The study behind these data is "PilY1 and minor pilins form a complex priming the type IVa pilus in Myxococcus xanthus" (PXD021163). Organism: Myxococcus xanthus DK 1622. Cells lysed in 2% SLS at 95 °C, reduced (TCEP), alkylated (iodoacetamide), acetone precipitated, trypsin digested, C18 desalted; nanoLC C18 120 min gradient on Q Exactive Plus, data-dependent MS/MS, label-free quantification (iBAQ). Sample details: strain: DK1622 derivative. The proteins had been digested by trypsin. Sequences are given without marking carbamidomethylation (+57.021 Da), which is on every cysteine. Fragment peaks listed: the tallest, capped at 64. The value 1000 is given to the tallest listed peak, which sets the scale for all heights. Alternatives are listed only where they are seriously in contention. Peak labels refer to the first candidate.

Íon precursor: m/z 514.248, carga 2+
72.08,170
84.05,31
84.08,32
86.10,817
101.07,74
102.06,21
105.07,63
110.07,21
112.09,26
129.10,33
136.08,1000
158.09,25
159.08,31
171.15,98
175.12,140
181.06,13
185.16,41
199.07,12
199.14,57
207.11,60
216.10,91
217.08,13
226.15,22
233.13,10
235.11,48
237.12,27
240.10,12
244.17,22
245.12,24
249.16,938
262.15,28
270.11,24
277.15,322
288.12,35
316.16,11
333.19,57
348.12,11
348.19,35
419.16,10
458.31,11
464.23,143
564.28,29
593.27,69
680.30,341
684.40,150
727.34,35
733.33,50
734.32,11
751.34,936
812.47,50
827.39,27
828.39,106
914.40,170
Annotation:
175.12  y1 +R
262.15  y2 +S
333.19  y3 +A
464.23  y4 +M
593.27  y5 +E
680.30  y6 +S
751.34  y7 +A
914.40  y8 +Y
277.15  b2 +LY
348.19  b3 +A
158.09  y1-NH3
245.12  y2-NH3
316.16  y3-NH3
733.33  y7-H2O
734.32  y7-NH3
249.16  a2
159.08  internal AS
199.07  internal SE-H2O
207.11  internal YA-CO
217.08  internal SE
235.11  internal YA
270.11  internal ASE-H2O
288.12  internal ASE
348.12  internal SEM
419.16  internal ASEM
84.05  E-H2O immonium
86.10  L/I immonium
102.06  E immonium
112.09  R-NH3 immonium
136.08  Y immonium
Plausible peptides:
1. LYASEMASR, 0.99
Theoretical neutral mass: 1026.4804 Da
Cleavages seen: 8 of 8
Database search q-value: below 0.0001
Order taken from the database: none